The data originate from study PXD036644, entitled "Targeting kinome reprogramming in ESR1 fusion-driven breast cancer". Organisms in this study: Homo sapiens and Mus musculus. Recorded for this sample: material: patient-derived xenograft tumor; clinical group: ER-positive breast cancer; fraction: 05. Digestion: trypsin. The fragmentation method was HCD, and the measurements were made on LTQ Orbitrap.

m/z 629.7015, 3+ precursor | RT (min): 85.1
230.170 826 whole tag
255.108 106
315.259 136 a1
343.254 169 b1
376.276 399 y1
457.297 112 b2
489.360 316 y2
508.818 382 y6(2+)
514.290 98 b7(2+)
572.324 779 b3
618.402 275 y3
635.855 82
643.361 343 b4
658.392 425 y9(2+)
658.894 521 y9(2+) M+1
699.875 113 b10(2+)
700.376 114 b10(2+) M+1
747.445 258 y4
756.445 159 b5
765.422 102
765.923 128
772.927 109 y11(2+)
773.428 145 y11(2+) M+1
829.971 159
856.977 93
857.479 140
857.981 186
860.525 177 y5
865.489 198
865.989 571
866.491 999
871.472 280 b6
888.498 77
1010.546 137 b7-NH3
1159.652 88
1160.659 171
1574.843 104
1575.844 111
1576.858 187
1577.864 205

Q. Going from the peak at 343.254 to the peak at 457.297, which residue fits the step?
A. The match is asparagine (N): gap 114.043, residue mass 114.043.

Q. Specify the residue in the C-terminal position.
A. Lysine, i.e. K.

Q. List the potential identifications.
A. [TMT6plex]-LNDALDRLEELK[TMT6plex] (confidence 99%)

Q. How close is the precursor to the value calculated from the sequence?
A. The calculated m/z is 629.7032, so the error is -2.8 ppm.

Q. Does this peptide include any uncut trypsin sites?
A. 1, located after R7.

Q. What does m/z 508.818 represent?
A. That's y6(2+) at m/z 508.818, in other words the last 6 residues (RLEELK), charge 2+.

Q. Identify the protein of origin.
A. Microtubule-actin cross-linking factor 1, isoforms 6/7 (MACF1, O94854, Homo sapiens), residues 3137 to 3148; the same sequence is also encoded elsewhere (other genes: 1).